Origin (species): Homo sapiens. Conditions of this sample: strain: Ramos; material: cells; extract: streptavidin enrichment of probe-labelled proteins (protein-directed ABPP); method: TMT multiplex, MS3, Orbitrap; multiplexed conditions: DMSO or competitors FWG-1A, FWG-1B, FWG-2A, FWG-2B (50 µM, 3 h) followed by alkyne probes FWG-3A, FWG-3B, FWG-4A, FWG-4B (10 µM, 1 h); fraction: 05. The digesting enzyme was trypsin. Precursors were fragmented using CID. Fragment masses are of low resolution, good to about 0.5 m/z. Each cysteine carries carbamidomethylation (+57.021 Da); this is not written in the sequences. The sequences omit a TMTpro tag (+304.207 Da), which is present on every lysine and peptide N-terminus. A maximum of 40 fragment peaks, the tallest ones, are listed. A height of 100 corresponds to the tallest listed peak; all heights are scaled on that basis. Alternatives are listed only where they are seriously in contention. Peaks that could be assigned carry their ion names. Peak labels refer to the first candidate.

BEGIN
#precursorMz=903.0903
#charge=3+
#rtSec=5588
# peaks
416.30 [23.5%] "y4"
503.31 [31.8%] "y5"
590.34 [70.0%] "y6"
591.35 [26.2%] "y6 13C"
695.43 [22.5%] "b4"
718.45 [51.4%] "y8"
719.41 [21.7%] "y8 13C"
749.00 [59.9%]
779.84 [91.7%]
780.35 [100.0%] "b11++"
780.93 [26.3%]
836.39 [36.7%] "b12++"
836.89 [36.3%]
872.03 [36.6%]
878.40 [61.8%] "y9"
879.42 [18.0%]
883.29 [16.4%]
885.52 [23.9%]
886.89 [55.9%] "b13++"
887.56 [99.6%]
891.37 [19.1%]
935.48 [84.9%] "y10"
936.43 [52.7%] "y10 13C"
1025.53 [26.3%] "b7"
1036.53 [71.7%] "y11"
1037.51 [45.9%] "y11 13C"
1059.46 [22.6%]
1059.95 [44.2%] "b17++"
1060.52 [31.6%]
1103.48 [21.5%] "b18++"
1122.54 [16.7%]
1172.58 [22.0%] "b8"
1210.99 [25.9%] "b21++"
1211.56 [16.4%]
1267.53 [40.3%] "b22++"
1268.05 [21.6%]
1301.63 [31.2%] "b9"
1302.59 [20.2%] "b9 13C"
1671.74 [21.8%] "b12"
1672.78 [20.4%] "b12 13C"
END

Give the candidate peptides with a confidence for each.
GEGFSDQFEQEITGCGASSGALR (99%)

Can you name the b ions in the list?
b4, b7, b8, b9, b11, b12, b13, b17, b18, b21 and b22.